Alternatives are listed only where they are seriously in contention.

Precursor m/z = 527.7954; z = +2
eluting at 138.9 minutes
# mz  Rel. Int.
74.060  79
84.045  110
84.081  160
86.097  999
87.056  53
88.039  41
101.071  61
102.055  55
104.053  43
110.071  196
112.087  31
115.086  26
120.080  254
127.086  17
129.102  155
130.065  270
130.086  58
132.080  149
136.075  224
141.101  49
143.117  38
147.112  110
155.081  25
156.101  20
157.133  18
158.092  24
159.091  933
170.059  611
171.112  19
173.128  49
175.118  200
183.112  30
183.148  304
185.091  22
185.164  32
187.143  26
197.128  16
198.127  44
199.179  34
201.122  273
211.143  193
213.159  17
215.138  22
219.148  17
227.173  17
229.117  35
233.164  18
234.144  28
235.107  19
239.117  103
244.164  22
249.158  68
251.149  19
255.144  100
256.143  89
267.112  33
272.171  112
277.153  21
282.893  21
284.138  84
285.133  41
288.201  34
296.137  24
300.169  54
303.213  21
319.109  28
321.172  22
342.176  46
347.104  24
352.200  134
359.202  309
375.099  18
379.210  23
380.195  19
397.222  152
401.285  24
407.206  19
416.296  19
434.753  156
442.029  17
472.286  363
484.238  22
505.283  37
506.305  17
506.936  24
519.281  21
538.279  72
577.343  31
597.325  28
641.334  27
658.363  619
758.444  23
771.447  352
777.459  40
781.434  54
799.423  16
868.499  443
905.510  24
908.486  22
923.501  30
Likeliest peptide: WPLWLSPR [moderate, 80%]; else WPLWISPR [very weak, 15%]
Fragment assignments (best match): 86.097 -> imm. L/I, 112.087 -> imm. R-NH3, 158.092 -> y1-NH3, 159.091 -> imm. W, 173.128 -> internal-LS-CO, 175.118 -> y1, 183.112 -> internal-LS-H2O, 183.148 -> internal-PL-CO, 185.091 -> internal-SP, 201.122 -> internal-LS, 211.143 -> internal-PL, 255.144 -> y2-NH3, 256.143 -> a2, 272.171 -> y2, 284.138 -> b2, 300.169 -> internal-LW, 321.172 -> y5-NH3²⁺, 342.176 -> y3-NH3, 359.202 -> y3, 379.210 -> b3-H2O, 397.222 -> b3, 434.753 -> y7²⁺, 472.286 -> y4, 519.281 -> precursor-NH3²⁺, 641.334 -> y5-NH3, 658.363 -> y5, 771.447 -> y6, 868.499 -> y7

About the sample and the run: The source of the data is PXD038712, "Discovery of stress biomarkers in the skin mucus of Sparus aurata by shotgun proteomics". The sample analysed here came from Sparus aurata. Sample details: material: skin mucus; treatment: hypoxia. The digest was prepared with trypsin. MS/MS acquired on Q Exactive.